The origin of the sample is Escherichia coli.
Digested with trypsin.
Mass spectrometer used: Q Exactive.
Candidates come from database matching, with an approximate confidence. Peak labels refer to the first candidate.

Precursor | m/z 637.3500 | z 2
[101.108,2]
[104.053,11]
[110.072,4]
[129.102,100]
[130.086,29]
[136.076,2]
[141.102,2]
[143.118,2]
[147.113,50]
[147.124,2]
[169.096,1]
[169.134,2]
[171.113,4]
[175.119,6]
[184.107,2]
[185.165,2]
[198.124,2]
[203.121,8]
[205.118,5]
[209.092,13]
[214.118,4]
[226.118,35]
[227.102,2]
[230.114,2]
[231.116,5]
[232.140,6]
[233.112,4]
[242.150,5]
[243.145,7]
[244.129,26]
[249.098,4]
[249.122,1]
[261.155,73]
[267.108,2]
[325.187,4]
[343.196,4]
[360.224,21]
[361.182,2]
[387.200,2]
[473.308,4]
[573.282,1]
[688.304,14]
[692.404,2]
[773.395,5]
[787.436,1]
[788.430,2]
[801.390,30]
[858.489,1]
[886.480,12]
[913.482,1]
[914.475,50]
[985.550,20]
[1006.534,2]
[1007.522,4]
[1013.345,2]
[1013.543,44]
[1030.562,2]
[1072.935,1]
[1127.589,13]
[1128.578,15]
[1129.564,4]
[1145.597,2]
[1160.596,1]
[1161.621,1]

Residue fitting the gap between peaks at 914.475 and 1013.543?
With a residue mass of 99.068, valine (V) matches the gap of 99.068.

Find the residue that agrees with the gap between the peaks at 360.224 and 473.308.
Observed 113.084, residue mass 113.084, matched to leucine or isoleucine (L/I).

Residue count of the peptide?
A total of 11 residues.

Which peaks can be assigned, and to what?
imm. K (101.11), imm. M (104.05), y1-H2O (129.10), y1-NH3 (130.09), a2 (143.12), y1 (147.11), b2 (171.11), internal VN (214.12), y2-H2O (243.15), y2-NH3 (244.13), y2 (261.16), y3-NH3 (343.20), y3 (360.22), y4 (473.31), b5 (573.28), b6 (688.30), a7 (773.40), b7 (801.39), a8 (886.48), b8 (914.48), a9 (985.55), b9 (1013.54), b10 (1127.59)

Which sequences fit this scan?
1) LGMDRDIIVNK - 99%

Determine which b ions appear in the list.
b2, b5, b6, b7, b8, b9 and b10.